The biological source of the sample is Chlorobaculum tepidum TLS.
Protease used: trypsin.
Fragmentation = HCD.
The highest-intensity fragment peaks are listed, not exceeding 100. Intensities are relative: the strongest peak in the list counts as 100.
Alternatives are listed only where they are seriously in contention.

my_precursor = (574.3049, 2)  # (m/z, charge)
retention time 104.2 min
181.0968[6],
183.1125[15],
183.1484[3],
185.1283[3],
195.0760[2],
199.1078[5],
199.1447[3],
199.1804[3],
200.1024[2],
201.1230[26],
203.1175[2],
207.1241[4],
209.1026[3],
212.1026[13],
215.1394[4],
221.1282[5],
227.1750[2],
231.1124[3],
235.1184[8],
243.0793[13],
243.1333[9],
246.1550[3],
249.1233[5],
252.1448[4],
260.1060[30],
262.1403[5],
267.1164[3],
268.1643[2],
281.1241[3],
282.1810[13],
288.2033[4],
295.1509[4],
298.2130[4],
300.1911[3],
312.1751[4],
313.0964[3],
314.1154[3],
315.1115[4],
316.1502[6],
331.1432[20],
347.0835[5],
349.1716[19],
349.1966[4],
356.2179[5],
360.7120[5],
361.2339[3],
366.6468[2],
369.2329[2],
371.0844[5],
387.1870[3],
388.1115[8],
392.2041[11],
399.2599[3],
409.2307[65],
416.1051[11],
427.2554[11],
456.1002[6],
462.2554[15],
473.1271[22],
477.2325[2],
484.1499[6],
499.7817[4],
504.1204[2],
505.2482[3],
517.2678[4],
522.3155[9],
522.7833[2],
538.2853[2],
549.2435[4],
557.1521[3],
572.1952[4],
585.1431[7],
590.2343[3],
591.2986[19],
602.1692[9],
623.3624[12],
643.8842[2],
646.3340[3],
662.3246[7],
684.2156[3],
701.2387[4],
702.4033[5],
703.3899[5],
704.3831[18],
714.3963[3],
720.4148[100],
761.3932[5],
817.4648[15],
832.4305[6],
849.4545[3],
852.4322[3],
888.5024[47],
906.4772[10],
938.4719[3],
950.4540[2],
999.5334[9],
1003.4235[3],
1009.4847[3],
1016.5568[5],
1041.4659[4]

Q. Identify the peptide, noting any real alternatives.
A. MQALIEISDK [0.99]

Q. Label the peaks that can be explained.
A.
243.0793 → b2-NH3
260.1060 → b2
262.1403 → y2
298.2130 → int. ALI
314.1154 → b3-NH3
316.1502 → int. ISD
331.1432 → b3
349.1716 → y3
356.2179 → int. LIE
427.2554 → int. ALIE
462.2554 → y4
499.7817 → y9-H2O²⁺
591.2986 → y5
704.3831 → y6
817.4648 → y7
888.5024 → y8
999.5334 → y9-NH3
1016.5568 → y9

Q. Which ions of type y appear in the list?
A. y2, y3, y4, y5, y6, y7, y8 and y9.

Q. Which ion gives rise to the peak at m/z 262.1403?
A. The signal at m/z 262.1403 is annotated y2: the last 2 residues (DK), charge 1+.

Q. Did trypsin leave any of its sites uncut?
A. No.

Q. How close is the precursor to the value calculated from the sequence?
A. Theoretical m/z = 574.3050, thus error = -0.2 ppm.